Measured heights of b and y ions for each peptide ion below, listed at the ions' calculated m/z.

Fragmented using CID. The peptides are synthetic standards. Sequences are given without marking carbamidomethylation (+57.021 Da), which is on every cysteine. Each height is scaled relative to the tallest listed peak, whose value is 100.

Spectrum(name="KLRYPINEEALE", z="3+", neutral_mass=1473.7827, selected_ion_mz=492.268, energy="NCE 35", mz_values=[148.06, 242.19, 261.14, 281.18, 329.71, 332.18, 386.25, 398.29, 443.27, 461.22, 507.79, 561.35, 572.31, 590.27, 607.83, 617.31, 658.40, 664.37, 704.31, 771.49, 817.39, 885.53, 914.45, 1077.51, 1214.65], intensity_values=[15, 1, 6, 1, 1, 1, 1, 1, 6, 1, 1, 4, 4, 1, 41, 1, 1, 100, 1, 1, 1, 1, 1, 1, 1], annotation=["y1", "b2", "y2", "b4++", "b5++", "y3", "b6++", "b3", "b7++", "y4", "b8++", "b4", "b9++", "y5", "b10++", "y10++", "b5", "b11++", "y6", "b6", "y7", "b7", "y8", "y9", "b10"])

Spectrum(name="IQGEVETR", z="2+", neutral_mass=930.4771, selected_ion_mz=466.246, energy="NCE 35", mz_values=[175.12, 242.15, 252.64, 276.17, 299.17, 317.16, 345.67, 405.21, 409.70, 428.21, 504.28, 527.28, 633.32, 656.33, 690.34, 757.37, 818.40], intensity_values=[1, 27, 1, 3, 2, 1, 1, 5, 12, 4, 8, 1, 3, 1, 100, 1, 3], annotation=["y1", "b2", "y4++", "y2", "b3", "y5++", "y6++", "y3", "y7++", "b4", "y4", "b5", "y5", "b6", "y6", "b7", "y7"])

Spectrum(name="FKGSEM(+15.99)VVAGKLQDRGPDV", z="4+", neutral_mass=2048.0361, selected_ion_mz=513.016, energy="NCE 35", mz_values=[167.10, 233.11, 272.15, 275.14, 276.17, 330.17, 333.19, 343.19, 348.65, 362.20, 384.20, 385.88, 387.19, 393.69, 398.19, 418.90, 421.90, 447.72, 450.23, 451.92, 464.58, 483.24, 500.93, 502.93, 514.28, 542.79, 543.29, 543.95, 549.27, 554.96, 573.97, 575.80, 578.31, 591.96, 606.32, 627.84, 632.34, 634.66, 644.66, 658.32, 677.38, 696.30, 696.37, 750.90, 786.37, 795.37, 815.42, 858.93, 860.45, 887.44, 894.44, 899.46, 1022.50], intensity_values=[1, 1, 1, 1, 6, 1, 1, 1, 16, 1, 16, 3, 4, 1, 25, 33, 1, 34, 1, 6, 2, 7, 12, 1, 1, 41, 41, 8, 4, 1, 1, 1, 100, 6, 1, 98, 1, 3, 9, 1, 32, 9, 9, 1, 1, 17, 1, 1, 1, 1, 1, 1, 1], annotation=["b3++", "y2", "y5++", "b5++", "b2", "y3", "b3", "y9+++", "b6++", "y10+++", "b11+++", "y11+++", "y4", "y7++", "b7++", "y12+++", "b12+++", "b8++", "y8++", "y13+++", "b13+++", "b9++", "y14+++", "b14+++", "y9++", "y10++", "y5", "y15+++", "b5", "b15+++", "b16+++", "b11++", "y11++", "y17+++", "b17+++", "y12++", "b12++", "y18+++", "b18+++", "y6", "y13++", "b6", "b13++", "y14++", "y7", "b7", "y15++", "y16++", "b16++", "y17++", "b8", "y8", "b10"])

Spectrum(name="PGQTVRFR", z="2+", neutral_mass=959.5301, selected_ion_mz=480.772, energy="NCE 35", mz_values=[155.08, 175.12, 283.14, 289.18, 320.18, 322.19, 339.71, 384.19, 403.74, 432.25, 483.26, 577.36, 639.36, 678.40, 786.43, 806.46, 863.48], intensity_values=[14, 63, 56, 5, 6, 70, 18, 20, 47, 93, 3, 27, 62, 34, 100, 11, 17], annotation=["b2", "y1", "b3", "y4++", "b6++", "y2", "y5++", "b4", "y6++", "y7++", "b5", "y4", "b6", "y5", "b7", "y6", "y7"])

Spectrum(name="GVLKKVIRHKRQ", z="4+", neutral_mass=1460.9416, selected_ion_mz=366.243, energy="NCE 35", mz_values=[147.08, 157.10, 176.13, 199.64, 216.14, 242.15, 263.69, 270.18, 279.84, 284.67, 303.18, 312.87, 313.22, 344.57, 355.56, 387.26, 398.26, 398.28, 419.26, 435.96, 439.30, 447.82, 468.80, 468.98, 516.35, 526.37, 532.84, 568.33, 580.39, 596.89, 625.44, 653.43, 658.44, 738.52], intensity_values=[1, 3, 1, 1, 1, 3, 1, 1, 1, 1, 1, 10, 10, 1, 4, 2, 6, 6, 11, 100, 3, 1, 11, 11, 1, 2, 18, 1, 1, 1, 1, 1, 1, 1], annotation=["y1", "b2", "b5+++", "b4++", "y3++", "y5+++", "b5++", "b3", "y6+++", "y4++", "y2", "y7+++", "b6++", "b9+++", "y8+++", "b10+++", "y9+++", "b4", "y6++", "y10+++", "b11+++", "b8++", "y7++", "y11+++", "b9++", "b5", "y8++", "y4", "b10++", "y9++", "b6", "y10++", "b11++", "b7"])

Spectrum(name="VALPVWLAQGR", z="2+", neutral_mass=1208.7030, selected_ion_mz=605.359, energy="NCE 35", mz_values=[171.11, 175.12, 232.14, 284.20, 360.20, 365.70, 381.25, 415.24, 431.24, 463.76, 480.32, 520.31, 544.32, 555.82, 666.40, 730.40, 779.48, 829.47, 850.52, 926.52, 978.58, 1035.60, 1039.60, 1110.64], intensity_values=[1, 1, 5, 15, 8, 1, 1, 1, 17, 81, 8, 50, 8, 1, 9, 16, 12, 3, 7, 100, 7, 1, 6, 1], annotation=["b2", "y1", "y2", "b3", "y3", "y6++", "b4", "y7++", "y4", "y8++", "b5", "y9++", "y5", "y10++", "b6", "y6", "b7", "y7", "b8", "y8", "b9", "b10", "y9", "y10"])